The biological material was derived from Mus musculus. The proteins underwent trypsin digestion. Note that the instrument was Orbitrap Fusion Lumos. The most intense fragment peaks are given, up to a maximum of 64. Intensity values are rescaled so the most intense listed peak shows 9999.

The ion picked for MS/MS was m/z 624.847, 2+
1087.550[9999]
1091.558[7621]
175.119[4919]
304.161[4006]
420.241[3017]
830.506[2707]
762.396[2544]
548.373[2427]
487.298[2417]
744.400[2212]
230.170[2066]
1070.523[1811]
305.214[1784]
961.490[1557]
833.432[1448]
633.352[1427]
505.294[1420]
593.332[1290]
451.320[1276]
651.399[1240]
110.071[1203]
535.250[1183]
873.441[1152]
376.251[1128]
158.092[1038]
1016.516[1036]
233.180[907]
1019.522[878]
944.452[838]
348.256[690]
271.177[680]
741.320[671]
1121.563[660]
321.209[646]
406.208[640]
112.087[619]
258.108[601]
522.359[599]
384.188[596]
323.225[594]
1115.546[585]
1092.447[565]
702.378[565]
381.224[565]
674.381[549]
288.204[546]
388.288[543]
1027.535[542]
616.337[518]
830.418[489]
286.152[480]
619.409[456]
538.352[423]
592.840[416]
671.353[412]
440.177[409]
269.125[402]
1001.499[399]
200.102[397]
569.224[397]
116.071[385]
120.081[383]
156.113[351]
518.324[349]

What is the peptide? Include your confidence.
[+304.2071]-AEQEAQLR
Estimated probability: 99%
Could also be: none found

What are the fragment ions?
{"175.119": "y1", "288.204": "y2", "487.298": "y4", "616.337": "y5", "744.400": "y6", "873.441": "y7", "376.251": "b1", "505.294": "b2", "633.352": "b3", "762.396": "b4", "833.432": "b5", "961.490": "b6", "158.092": "y1-NH3", "271.177": "y2-NH3", "348.256": "a1", "112.087": "imm R-NH3", "305.214": "intact tag"}

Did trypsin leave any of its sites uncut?
It has none.